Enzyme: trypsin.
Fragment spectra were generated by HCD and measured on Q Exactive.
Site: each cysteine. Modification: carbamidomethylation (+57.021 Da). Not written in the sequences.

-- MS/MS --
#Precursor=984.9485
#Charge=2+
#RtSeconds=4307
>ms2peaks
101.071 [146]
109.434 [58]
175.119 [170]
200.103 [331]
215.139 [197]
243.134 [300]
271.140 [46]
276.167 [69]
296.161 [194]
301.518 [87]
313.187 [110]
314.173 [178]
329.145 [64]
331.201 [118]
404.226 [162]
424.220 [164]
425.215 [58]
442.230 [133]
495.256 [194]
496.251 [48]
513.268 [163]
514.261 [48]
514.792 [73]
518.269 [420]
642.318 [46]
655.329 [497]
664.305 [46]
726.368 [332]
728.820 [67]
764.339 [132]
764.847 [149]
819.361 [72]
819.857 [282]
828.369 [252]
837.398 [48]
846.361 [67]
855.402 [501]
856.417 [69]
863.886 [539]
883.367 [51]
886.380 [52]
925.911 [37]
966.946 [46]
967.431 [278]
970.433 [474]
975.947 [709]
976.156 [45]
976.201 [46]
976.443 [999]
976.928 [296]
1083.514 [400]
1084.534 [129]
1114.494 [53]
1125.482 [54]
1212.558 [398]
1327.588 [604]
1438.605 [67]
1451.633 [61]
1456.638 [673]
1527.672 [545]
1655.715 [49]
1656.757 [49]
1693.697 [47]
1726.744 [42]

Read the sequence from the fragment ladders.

The precursor at m/z 984.9485, charge 2+, has a neutral mass of 1967.882 Da.

The y series is read from the C-terminus and starts from water plus a proton (19.018):
y1 175.119: +156.101 = R
y2 276.167: +101.048 = T
y3 404.226: +128.059 = Q
y4 518.269: +114.043 = N
y5 655.329: +137.060 = H
y6 726.368: +71.039 = A
y7 855.402: +129.034 = E
y8 970.433: +115.031 = D
y9 1083.514: +113.081 = L/I
y10 1212.558: +129.044 = E
y11 1327.588: +115.030 = D
y12 1456.638: +129.050 = E
y13 1527.672: +71.034 = A
y14 1655.715: +128.043 = Q
Between the last y ion and the whole peptide (MH+): 313.17 = an unread stretch

b series, read from the N-terminus, starting from a proton (1.007):
b2 243.134: +242.127 = a gap that could be E + L/I, or K + N
b3 314.173: +71.039 = A
b4 442.230: +128.057 = Q
b5 513.268: +71.038 = A
b? 886.380: +373.112 = an unread stretch
b? 1114.494: +228.114 = a gap that could be D + L/I, or E + V
b? 1451.633: +337.139 = an unread stretch

Result: [242.127 Da]AQAEDELDEAHNQTR, incomplete where a mass is shown. Leu and Ile weigh the same, so both are written L.

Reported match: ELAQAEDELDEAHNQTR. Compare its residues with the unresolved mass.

242.127 Da is EL, whose residues add up to 242.127.
Peptide mass: 1967.882 Da (calculated).

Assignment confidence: confident
Ions assigned: 976.443 p-NH3^2; 975.947 p-H2O^2; 1456.638 y12; 1327.588 y11; 1527.672 y13; 863.886 y15^2; 855.402 y7; 655.329 y5; 970.433 y8; 518.269 y4; 1083.514 y9; 1212.558 y10; 726.368 y6; 200.103 AQ internal; 243.134 b2; 819.857 y14-NH3^2; 828.369 y14^2; 215.139 a2; 296.161 b3-H2O; 495.256 b5-H2O; 314.173 b3; 175.119 y1; 424.220 b4-H2O; 513.268 b5; 404.226 y3; 764.847 y13^2 isotope; 101.071 imm Q; 442.230 b4; 764.339 y13^2; 313.187 LAQ internal; 819.361 y14-H2O^2; 276.167 y2; 728.820 y12^2; 329.145 QAE internal; 1451.633 b13; 1114.494 b10; 886.380 b8; 1655.715 y14; 837.398 y7-H2O; 271.140 AQA internal; 664.305 y11^2